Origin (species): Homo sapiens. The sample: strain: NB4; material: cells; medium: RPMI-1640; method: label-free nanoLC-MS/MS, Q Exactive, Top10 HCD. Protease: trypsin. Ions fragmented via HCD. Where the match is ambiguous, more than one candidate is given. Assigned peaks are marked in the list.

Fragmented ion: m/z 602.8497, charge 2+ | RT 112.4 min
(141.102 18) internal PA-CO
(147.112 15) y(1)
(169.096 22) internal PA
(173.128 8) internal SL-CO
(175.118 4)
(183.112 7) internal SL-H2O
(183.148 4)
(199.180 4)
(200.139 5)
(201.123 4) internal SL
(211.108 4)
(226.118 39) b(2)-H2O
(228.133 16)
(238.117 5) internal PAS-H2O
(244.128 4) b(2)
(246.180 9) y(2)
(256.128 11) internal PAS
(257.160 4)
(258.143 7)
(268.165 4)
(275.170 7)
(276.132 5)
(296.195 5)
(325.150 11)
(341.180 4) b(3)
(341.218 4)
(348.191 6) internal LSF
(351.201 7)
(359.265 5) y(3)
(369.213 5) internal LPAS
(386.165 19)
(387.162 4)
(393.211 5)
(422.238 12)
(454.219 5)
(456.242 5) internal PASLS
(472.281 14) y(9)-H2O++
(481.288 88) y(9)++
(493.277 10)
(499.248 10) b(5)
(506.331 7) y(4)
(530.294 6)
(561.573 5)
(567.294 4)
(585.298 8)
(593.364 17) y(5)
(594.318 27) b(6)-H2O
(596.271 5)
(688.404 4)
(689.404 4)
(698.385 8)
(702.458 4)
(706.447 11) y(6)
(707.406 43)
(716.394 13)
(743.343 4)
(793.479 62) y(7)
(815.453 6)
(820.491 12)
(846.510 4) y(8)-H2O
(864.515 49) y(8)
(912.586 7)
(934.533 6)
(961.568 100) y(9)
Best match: [+43.0058]-SLPASLSFLVK (99%)
Chemical formula: C56H93N13O16
Monoisotopic mass: 1203.6863 Da
Error: -1.2 ppm
Matched intensity: 66%
Cleavages seen: 9 of 10